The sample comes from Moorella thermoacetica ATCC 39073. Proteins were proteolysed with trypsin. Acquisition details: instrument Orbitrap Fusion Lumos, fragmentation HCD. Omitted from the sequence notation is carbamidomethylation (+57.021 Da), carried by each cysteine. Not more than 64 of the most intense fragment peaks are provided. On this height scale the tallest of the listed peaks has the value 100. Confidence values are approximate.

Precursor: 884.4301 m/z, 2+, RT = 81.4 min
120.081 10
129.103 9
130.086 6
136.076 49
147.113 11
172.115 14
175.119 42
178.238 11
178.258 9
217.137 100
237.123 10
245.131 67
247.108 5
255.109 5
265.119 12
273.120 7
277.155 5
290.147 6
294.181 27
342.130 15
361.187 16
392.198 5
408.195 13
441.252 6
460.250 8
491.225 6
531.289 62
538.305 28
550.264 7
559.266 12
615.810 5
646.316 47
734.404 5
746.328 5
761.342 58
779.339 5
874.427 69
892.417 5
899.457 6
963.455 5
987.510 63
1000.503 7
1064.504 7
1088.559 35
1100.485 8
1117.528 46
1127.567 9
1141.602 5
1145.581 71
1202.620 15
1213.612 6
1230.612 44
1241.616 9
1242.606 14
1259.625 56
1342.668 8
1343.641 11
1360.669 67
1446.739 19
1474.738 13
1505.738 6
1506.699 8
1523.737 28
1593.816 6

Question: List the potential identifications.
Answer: MLYTNGTLIDDAVADR
Match probability: 99%
Close rivals: none found

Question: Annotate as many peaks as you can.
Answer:
m/z 136.076: imm Y
m/z 175.119: y1
m/z 217.137: a2
m/z 237.123: int(YT-CO)
m/z 245.131: b2
m/z 247.108: int(YT-H2O)
m/z 265.119: int(YT)
m/z 273.120: y2-NH3
m/z 277.155: int(LY)
m/z 290.147: y2
m/z 361.187: y3
m/z 408.195: b3
m/z 460.250: y4
m/z 531.289: y5
m/z 646.316: y6
m/z 761.342: y7
m/z 874.427: y8
m/z 987.510: y9
m/z 1088.559: y10
m/z 1127.567: y11-H2O
m/z 1145.581: y11
m/z 1241.616: y12-H2O
m/z 1242.606: y12-NH3
m/z 1259.625: y12
m/z 1342.668: y13-H2O
m/z 1343.641: y13-NH3
m/z 1360.669: y13
m/z 1505.738: y14-H2O
m/z 1506.699: y14-NH3
m/z 1523.737: y14

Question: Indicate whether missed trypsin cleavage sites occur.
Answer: Count: 0.

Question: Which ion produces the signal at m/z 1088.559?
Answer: That peak, m/z 1088.559, is y10: the last 10 residues (TLIDDAVADR), charge 1+.